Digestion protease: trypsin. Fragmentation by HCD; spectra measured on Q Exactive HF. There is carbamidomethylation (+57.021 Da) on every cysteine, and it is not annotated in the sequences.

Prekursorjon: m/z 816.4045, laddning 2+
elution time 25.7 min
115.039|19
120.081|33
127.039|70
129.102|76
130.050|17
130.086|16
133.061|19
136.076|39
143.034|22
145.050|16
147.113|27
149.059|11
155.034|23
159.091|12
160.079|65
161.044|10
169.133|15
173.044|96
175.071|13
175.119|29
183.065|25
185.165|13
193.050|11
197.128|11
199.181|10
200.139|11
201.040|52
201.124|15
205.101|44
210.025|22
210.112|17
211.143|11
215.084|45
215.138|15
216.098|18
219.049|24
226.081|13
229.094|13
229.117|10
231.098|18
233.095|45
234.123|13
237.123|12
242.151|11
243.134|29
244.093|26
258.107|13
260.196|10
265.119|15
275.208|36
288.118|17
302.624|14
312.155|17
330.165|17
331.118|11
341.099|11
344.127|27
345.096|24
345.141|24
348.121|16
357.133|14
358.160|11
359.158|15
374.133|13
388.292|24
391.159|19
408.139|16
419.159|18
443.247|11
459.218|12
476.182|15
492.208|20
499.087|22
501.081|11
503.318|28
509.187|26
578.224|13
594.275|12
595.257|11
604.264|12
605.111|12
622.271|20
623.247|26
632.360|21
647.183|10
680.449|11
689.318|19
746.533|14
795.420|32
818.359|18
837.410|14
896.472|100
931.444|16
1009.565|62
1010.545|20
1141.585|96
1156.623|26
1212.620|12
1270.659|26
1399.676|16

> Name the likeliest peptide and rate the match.
#1 MTENFITYEDIKK, probability 99%

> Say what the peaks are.
immonium F 120.081, y1-H2O 129.102, y1-NH3 130.086, immonium Y 136.076, y1 147.113, a2 205.101, b2-H2O 215.084, b2 233.095, y2 275.208, b3-H2O 344.127, internal TEN 345.141, internal EDI 358.160, y3 388.292, internal ENF 391.159, internal YED 408.139, b4 476.182, internal TENF 492.208, y4 503.318, internal TYED 509.187, a5 595.257, b5 623.247, y5 632.360, y6 795.420, y7 896.472, y8 1009.565, y9 1156.623, y10 1270.659

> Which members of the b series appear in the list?
b2, b4 and b5.